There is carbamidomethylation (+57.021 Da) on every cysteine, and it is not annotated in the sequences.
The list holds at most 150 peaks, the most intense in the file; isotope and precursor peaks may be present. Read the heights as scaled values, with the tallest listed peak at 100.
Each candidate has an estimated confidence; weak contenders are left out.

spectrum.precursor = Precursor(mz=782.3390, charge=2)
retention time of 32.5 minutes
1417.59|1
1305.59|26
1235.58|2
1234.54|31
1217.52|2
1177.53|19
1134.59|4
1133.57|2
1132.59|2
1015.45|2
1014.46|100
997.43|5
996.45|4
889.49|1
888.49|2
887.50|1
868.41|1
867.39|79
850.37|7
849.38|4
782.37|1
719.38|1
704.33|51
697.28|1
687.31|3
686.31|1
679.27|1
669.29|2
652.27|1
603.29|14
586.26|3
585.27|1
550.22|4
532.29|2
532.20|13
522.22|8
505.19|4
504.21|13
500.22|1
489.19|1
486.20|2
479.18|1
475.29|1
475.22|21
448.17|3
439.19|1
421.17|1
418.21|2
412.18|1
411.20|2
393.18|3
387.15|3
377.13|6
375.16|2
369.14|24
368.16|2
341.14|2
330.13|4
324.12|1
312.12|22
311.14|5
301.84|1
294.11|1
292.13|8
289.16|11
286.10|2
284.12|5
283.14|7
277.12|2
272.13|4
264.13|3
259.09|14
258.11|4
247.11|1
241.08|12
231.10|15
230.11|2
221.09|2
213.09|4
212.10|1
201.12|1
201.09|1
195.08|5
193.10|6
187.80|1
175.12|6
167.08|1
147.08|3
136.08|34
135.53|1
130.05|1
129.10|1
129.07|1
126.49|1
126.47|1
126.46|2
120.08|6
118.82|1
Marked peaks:
- 175.12: y1
- 289.16: y2
- 418.21: y3
- 475.22: y4
- 603.29: y5
- 704.33: y6
- 867.39: y7
- 1014.46: y8
- 1177.53: y9
- 1234.54: y10
- 1305.59: y11
- 259.09: b2
- 330.13: b3
- 387.15: b4
- 550.22: b5
- 697.28: b6
- 272.13: y2-NH3
- 585.27: y5-H2O
- 586.26: y5-NH3
- 687.31: y6-NH3
- 849.38: y7-H2O
- 850.37: y7-NH3
- 996.45: y8-H2O
- 1217.52: y10-NH3
- 1417.59: y12-NH3
- 241.08: b2-H2O
- 312.12: b3-H2O
- 369.14: b4-H2O
- 532.20: b5-H2O
- 679.27: b6-H2O
- 231.10: a2
- 522.22: a5
- 669.29: a6
- 129.07: internal AG
- 193.10: internal GY-CO
- 201.09: internal EA
- 212.10: internal TQ-H2O
- 221.09: internal GY
- 230.11: internal TQ
- 258.11: internal EAG
- 283.14: internal YF-CO
- 292.13: internal AGY
- 311.14: internal YF
- 368.16: internal GYF
- 375.16: internal YTQ-H2O
- 393.18: internal YTQ
- 421.17: internal EAGY
- 120.08: F immonium
- 136.08: Y immonium
First choice: EEAGYFYTQGENR
Match probability: 99%
Could also be: none found
Calculated mass: 1562.6638 Da
Precursor error: -0.2 ppm
Intensity explained: 85%
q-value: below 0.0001
Measured neutral mass: 1562.663 Da
Residues the ladder does not order: none

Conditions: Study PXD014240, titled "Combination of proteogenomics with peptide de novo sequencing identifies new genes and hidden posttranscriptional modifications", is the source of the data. Taxonomy: Sordaria macrospora. Proteolysis: trypsin.